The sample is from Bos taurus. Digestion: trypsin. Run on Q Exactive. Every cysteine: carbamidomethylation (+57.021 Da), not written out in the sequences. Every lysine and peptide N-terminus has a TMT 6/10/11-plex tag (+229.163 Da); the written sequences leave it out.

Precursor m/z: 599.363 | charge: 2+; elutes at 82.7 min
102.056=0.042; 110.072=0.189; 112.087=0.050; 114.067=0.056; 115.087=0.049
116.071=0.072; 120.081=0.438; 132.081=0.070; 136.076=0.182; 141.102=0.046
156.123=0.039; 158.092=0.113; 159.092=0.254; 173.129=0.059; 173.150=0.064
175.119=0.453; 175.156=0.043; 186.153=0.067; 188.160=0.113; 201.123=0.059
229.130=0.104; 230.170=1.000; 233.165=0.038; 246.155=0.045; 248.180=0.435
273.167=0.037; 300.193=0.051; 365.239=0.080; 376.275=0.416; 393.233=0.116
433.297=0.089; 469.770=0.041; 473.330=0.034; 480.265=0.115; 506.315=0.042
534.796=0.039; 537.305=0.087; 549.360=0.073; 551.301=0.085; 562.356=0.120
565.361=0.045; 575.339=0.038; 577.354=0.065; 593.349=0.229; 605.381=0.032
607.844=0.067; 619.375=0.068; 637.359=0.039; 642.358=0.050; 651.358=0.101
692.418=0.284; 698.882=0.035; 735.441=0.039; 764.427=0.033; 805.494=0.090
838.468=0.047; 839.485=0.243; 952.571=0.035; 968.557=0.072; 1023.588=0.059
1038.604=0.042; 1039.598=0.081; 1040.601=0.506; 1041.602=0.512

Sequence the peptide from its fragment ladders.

The precursor's neutral mass is 1196.711 Da, given m/z 599.363 and charge 2+.

Reading the y ions from the C-terminus, with water plus a proton (19.018) as the start:
y1 175.119: +156.101 = R
y2 246.155: +71.036 = A
y(n) 605.381: +359.226 = an unread stretch
y(n) 805.494: +200.113 = maybe L/I + S, or T + V; order not shown
Step from the final y ion to the whole peptide (MH+): 392.22 = Y with the terminal +229.16

b series, N-terminal residue first, counted from a proton (1.007):
b1 393.233: +392.226 = Y with the terminal +229.16
b2 480.265: +87.032 = S
b3 593.349: +113.084 = L/I
b4 692.418: +99.069 = V
b5 839.485: +147.067 = F
b6 952.571: +113.086 = L/I
Spacing between the final b ion and MH+ minus water: 227.14 = maybe A + R, or L/I + N, or Q + V; order not shown

Sequence matched: YSIVFIAR (theoretical mass 1196.712 Da). These steps cannot tell L from I.

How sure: very strong, 99%
Annotation: tag ion 230.170 | y1 175.119 | Imm-F 120.081 | b4 692.418 | b5 839.485 | b3 593.349 | Imm-Y 136.076 | b1 393.233 | b2 480.265 | y1-17 158.092 | y2-17 229.130 | y7 805.494 | a1 365.239 | int SIV 300.193 | Imm-R-17 112.087 | y2 246.155 | b3-18 575.339 | b6 952.571 | y5 605.381